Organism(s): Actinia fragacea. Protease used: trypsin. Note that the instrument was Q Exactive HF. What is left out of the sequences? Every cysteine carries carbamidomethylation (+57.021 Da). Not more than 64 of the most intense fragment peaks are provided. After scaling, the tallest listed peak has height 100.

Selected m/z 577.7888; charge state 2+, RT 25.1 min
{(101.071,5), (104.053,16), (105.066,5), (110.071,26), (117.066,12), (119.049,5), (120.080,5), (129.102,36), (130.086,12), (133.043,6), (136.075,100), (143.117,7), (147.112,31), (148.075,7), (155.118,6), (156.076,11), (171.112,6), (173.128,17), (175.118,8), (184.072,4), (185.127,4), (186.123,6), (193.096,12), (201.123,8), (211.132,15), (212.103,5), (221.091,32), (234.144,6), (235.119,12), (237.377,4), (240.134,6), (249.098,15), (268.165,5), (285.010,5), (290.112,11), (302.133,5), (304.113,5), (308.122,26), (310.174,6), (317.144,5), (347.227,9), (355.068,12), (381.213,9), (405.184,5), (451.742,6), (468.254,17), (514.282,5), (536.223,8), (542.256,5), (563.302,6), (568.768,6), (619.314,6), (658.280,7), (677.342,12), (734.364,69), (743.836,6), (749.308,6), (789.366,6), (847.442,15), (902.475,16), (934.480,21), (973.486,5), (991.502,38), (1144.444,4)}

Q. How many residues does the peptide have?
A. 11 amino acid residues.

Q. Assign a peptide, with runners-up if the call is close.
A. YGSLGNTDSIK (firm)

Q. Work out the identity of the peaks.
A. 147.112 -> y1, 347.227 -> y3, 563.302 -> y5, 677.342 -> y6, 734.364 -> y7, 847.442 -> y8, 934.480 -> y9, 991.502 -> y10, 221.091 -> b2, 308.122 -> b3, 129.102 -> y1-H2O, 130.086 -> y1-NH3, 973.486 -> y10-H2O, 290.112 -> b3-H2O, 193.096 -> a2, 143.117 -> int(LG-CO), 171.112 -> int(LG), 173.128 -> int(SL-CO), 201.123 -> int(SL), 304.113 -> int(TDS), 136.075 -> imm Y

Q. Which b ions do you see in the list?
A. b2 and b3.

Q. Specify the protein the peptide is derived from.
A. Lipoxygenase homology domain-containing protein 1-like (LOC116288379, A0A6P8HEM2, Actinia tenebrosa), residues 54 to 64.

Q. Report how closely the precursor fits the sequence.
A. Since the calculated m/z is 577.7880, the error works out to +1.3 ppm.